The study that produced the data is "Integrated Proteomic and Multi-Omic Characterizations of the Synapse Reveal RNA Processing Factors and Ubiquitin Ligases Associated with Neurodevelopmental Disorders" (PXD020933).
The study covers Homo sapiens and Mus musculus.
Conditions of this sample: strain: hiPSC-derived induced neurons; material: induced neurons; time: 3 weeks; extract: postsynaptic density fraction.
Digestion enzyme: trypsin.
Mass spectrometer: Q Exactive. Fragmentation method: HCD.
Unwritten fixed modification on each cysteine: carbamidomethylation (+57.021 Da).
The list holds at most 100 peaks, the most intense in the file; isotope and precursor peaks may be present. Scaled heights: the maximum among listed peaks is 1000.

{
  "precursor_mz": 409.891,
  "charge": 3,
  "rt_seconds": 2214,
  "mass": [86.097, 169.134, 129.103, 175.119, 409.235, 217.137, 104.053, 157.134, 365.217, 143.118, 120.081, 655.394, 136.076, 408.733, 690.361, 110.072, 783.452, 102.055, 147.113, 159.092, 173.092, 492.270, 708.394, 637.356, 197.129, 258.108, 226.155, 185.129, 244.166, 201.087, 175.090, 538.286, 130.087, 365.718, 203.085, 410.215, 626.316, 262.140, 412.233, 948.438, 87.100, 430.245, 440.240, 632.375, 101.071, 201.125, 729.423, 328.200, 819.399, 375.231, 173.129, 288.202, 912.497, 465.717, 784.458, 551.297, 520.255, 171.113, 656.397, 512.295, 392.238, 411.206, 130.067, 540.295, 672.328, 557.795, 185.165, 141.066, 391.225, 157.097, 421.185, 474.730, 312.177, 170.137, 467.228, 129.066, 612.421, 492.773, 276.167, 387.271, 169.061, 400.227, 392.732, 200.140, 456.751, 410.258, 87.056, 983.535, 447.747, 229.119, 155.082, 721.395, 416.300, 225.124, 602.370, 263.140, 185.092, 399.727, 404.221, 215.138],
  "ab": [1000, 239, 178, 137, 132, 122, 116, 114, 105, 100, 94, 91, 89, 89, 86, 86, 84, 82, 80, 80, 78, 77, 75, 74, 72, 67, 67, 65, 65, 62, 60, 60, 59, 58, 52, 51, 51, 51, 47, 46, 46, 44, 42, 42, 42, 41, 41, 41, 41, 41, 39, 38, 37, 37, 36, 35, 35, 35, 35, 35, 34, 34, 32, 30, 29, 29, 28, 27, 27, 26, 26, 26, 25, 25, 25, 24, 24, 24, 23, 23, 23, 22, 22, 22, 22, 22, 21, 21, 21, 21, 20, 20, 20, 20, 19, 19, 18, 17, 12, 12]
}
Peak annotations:
y(1)+ +K	147.113
y(2)+ +P	244.166
y(3)+ +W	430.245
y(5)+ +PK	655.394
y(5)++	328.200
y(7)+ +GA	783.452
y(8)+ +E	912.497
y(8)++	456.751
y(9)+ +A	983.535
y(9)++	492.270
y(10)++ +M	557.795
y(1)-H2O+	129.103
y(1)-NH3+	130.087
y(2)-H2O+	226.155
y(3)-H2O+	412.233
y(8)-H2O++	447.747
a(2)+	217.137
int. AEG	258.108
L/I immonium	86.097
E immonium	102.055
M immonium	104.053
W immonium	159.092
L/I immonium isotope	87.100
y(9)++ isotope	492.773
y(5)+ isotope	656.397
y(7)+ isotope	784.458
Candidate sequences: {"LMAEGAPKWPK": 0.99}
Monoisotopic mass: 1226.6482 Da; Intensity explained: 42%; Backbone bonds with an ion: 8 of 10; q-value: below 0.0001; Source protein: Neural cell adhesion molecule L1 (L1CAM, P32004); Protein positions: 130-140; Residues whose order the peaks leave open: G5-A6, P7-K8